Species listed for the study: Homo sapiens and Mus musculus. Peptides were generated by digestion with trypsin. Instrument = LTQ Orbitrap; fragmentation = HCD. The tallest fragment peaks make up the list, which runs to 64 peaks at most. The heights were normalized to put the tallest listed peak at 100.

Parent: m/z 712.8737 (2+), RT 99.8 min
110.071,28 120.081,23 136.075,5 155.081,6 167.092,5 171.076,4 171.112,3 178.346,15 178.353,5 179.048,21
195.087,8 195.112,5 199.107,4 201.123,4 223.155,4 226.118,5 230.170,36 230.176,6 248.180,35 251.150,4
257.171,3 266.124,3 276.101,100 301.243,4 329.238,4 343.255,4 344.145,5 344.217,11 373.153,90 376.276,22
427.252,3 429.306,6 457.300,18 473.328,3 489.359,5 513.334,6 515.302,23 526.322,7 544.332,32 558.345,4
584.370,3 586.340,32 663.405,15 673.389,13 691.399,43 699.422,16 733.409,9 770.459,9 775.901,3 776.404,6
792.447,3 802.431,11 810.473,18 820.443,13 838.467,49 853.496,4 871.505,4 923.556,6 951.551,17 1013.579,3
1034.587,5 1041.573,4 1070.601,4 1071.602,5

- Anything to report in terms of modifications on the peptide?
  Yes, the peptide carries a TMT 6/10/11-plex tag on the N-terminus and carbamidomethylation on C10.

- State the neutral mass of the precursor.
  1423.733 Da; that is (m/z − 1.00728) times 2.

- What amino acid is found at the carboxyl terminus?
  Cysteine (C)

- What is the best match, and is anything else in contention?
  (+229.16)-NLSFFLTPPC(+57.02) (prob. 99%)

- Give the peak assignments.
  179.048 -> y1 +C(+57.02), 276.101 -> y2 +P, 373.153 -> y3 +P, 344.217 -> b1 +(+229.16)-N, 457.300 -> b2 +L, 544.332 -> b3 +S, 691.399 -> b4 +F, 838.467 -> b5 +F, 951.551 -> b6 +L, 526.322 -> b3-H2O, 673.389 -> b4-H2O, 820.443 -> b5-H2O, 1034.587 -> b7-H2O, 429.306 -> a2, 663.405 -> a4, 810.473 -> a5, 923.556 -> a6, 171.112 -> int TP-CO, 195.112 -> int PP, 199.107 -> int TP, 201.123 -> int LS, 120.081 -> imm. F, 230.170 -> tag ion

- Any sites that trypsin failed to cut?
  No, none.

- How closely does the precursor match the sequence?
  Theory gives m/z 712.8759; the error is then -3.1 ppm.